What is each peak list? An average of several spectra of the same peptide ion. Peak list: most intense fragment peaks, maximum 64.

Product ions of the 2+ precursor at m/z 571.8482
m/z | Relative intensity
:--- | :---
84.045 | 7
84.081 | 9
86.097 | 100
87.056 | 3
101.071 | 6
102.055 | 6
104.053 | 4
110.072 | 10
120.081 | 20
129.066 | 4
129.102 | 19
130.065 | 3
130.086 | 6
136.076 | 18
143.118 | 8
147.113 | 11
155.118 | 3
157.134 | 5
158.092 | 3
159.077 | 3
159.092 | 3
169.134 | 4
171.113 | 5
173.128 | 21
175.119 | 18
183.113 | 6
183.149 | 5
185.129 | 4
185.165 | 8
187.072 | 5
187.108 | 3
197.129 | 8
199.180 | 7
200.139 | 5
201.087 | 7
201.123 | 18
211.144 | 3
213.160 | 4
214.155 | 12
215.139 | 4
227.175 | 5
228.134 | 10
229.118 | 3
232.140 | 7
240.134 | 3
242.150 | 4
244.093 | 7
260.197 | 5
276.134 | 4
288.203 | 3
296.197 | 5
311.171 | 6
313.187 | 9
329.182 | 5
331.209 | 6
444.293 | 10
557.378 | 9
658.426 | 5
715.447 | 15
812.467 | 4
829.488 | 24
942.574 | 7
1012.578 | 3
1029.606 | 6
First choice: LSLNGTIIVGR
Conf.: 0.99
PTMs: none | Molecular formula: C50H91N15O15 | Calculated monoisotopic mass: 1141.6819 Da | Bond coverage: 10 of 10 | Source protein: Fumarate hydratase class I, aerobic (fumA, P0AC33) | Species: Escherichia coli
Peak annotations: 175.12: y1+, 232.14: y2+, 331.21: y3+, 444.29: y4+, 557.38: y5+, 658.43: y6+, 715.45: y7+, 829.49: y8+, 942.57: y9+, 1029.61: y10+, 201.12: b2+, 158.09: y1-NH3+, 1012.58: y10-NH3+, 183.11: b2-H2O+, 296.20: b3-H2O+, 173.13: a2+, 159.08: int GT, 185.17: int IV-CO, 197.13: int TI-H2O, 199.18: int II-CO, 200.14: int LN-CO, 213.16: int IV, 215.14: int TI, 227.18: int II, 228.13: int LN, 86.10: Imm-L/I, 87.06: Imm-N

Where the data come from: Sample origin: Escherichia coli. Tandem mass spectra were obtained by HCD.